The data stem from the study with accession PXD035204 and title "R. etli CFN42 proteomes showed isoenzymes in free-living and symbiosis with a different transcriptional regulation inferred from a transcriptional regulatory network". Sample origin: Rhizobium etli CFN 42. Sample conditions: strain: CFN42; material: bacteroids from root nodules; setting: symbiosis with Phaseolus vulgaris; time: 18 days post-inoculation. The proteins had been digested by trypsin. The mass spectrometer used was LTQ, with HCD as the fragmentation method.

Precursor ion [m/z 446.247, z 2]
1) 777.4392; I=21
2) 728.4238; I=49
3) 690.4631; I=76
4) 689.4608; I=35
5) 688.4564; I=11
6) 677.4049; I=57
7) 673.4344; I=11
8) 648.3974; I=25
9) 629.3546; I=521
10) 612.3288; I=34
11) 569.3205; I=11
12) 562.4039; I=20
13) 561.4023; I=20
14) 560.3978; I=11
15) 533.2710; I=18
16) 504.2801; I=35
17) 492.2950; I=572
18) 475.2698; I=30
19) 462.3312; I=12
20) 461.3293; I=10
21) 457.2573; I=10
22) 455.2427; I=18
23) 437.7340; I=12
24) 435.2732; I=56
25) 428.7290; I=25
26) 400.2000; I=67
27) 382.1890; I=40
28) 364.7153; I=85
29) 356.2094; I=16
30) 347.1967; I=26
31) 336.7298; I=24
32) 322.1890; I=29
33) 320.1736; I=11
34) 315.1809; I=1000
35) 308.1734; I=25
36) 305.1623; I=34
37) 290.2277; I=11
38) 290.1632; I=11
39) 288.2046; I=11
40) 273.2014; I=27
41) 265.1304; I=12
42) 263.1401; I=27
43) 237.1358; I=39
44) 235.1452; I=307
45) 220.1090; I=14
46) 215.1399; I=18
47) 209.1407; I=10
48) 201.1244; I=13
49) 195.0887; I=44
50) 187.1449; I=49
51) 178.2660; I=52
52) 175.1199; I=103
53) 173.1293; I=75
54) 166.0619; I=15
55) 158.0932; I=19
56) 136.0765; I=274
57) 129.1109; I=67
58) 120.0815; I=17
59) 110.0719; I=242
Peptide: YVHGLFR
Confidence: near certain, 99%
Other candidates: none found
Theoretical neutral mass: 890.4763 Da
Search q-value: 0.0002
Protein: Alpha-1,4 glucan phosphorylase (glgP, Q2K488)
Taxon: Rhizobium etli
Fragment matches: 175.1199 (y1); 322.1890 (y2); 435.2732 (y3); 492.2950 (y4); 629.3546 (y5); 315.1809 (y5++); 728.4238 (y6); 364.7153 (y6++); 263.1401 (b2); 400.2000 (b3); 158.0932 (y1-NH3); 305.1623 (y2-NH3); 475.2698 (y4-NH3); 612.3288 (y5-NH3); 382.1890 (b3-H2O); 220.1090 (b4-H2O++); 235.1452 (a2); 437.7340 (p-NH3++); 195.0887 (internal HG); 209.1407 (internal VH-CO); 237.1358 (internal VH); 308.1734 (internal HGL); 455.2427 (internal HGLF); 110.0719 (immonium H); 120.0815 (immonium F); 136.0765 (immonium Y)